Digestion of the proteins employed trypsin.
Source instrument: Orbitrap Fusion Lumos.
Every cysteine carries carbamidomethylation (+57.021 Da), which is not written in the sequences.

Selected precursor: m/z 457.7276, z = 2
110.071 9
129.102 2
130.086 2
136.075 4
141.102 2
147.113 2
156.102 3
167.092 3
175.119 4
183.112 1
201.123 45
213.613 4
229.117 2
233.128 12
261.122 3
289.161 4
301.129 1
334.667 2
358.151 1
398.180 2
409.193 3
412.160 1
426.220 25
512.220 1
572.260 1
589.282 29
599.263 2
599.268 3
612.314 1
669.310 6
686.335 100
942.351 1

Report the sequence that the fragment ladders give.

The precursor m/z of 457.7276 at charge 2+ translates to a neutral mass of 913.441 Da.

Reading the y ions from the C-terminus, with water plus a proton (19.018) as the start:
y1 175.119: +156.101 = R
y2 289.161: +114.042 = N
y3 426.220: +137.059 = H
y4 589.282: +163.062 = Y
y5 686.335: +97.053 = P
MH+ minus the last y ion: 228.11 = a gap that may be D + L/I, or E + V, or M + P (this step gives no order)

These steps get as far as <gap 228.11>PYHNR, leaving the gaps open.

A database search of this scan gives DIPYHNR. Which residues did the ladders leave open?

- DI: calculated 228.111, observed 228.11
Calculated mass 913.441 Da; observed 913.441 Da.

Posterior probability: 99%
Fragment matches: 110.07 (H immonium) | 136.08 (Y immonium) | 175.12 (y1) | 201.12 (a2) | 229.12 (b2) | 233.13 (PY-CO internal) | 261.12 (PY internal) | 289.16 (y2) | 301.13 (YH internal) | 398.18 (PYH internal) | 409.19 (y3-NH3) | 426.22 (y3) | 512.22 (PYHN internal) | 572.26 (y4-NH3) | 589.28 (y4) | 669.31 (y5-NH3) | 686.34 (y5)